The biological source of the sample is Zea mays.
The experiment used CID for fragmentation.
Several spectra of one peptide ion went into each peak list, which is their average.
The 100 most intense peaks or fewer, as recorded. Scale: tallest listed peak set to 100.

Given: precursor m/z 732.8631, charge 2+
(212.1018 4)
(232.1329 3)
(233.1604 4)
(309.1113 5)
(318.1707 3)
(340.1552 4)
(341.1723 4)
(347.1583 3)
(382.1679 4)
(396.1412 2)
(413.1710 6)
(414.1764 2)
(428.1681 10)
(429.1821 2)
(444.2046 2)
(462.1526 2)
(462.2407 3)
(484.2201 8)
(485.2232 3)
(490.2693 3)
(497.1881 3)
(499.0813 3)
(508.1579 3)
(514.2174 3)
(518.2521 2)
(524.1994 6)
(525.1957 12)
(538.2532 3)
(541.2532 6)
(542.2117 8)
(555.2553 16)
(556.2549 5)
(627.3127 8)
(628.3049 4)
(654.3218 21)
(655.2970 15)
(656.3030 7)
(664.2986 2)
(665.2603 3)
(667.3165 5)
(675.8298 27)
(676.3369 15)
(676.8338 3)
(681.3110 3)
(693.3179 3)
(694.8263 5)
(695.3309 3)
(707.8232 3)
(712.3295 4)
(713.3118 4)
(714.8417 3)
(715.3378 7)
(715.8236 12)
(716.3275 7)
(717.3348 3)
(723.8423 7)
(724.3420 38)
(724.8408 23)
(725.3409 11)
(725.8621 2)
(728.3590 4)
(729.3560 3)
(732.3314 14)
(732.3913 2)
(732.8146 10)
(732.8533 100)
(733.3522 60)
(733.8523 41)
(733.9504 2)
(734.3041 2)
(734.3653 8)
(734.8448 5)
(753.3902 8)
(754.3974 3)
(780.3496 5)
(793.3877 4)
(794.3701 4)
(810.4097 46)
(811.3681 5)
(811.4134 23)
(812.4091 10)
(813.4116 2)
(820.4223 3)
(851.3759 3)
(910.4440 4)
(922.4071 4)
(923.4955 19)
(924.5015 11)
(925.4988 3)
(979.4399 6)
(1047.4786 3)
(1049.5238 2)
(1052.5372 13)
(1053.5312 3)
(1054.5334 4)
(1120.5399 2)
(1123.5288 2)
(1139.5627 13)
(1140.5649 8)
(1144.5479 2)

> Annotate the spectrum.
y2 232.1329
y3 347.1583
y4 484.2201
y5 555.2553
y6 654.3218
y7 753.3902
y8 810.4097
y9 923.4955
y9++ 462.2407
y10 1052.5372
y11 1139.5627
y12++ 627.3127
y13++ 675.8298
b2 212.1018
b4 413.1710
b5 542.2117
b6 655.2970
b7 712.3295
b8 811.3681
b9 910.4440
y10-NH3++ 518.2521
y13-NH3++ 667.3165
b3-NH3 309.1113
b4-NH3 396.1412
b5-H2O 524.1994
b5-NH3 525.1957
b8-H2O 793.3877
b8-NH3 794.3701
a5 514.2174
precursor-H2O++ 723.8423
precursor-NH3++ 724.3420
precursor++ 732.8533
int. PNSE 428.1681
int. NSEI 444.2046
int. PNSEI 541.2532
b4 M+1 414.1764
y4 M+1 485.2232
y5 M+1 556.2549
b6 M+1 656.3030
y13++ M+1 676.3369
y13++ M+2 676.8338
precursor-NH3++ M+1 724.8408
precursor-NH3++ M+2 725.3409
precursor++ M+1 733.3522
precursor++ M+2 733.8523
precursor++ M+3 734.3653
y7 M+1 754.3974
y8 M+1 811.4134
y8 M+2 812.4091
y8 M+3 813.4116
y9 M+1 924.5015
y9 M+2 925.4988
y10 M+1 1053.5312
y10 M+2 1054.5334
y11 M+1 1140.5649

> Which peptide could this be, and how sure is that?
NPNSEIGVVAHDGR
Chance of being right: 99%

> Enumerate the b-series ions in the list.
b2, b4, b5, b6, b7, b8 and b9.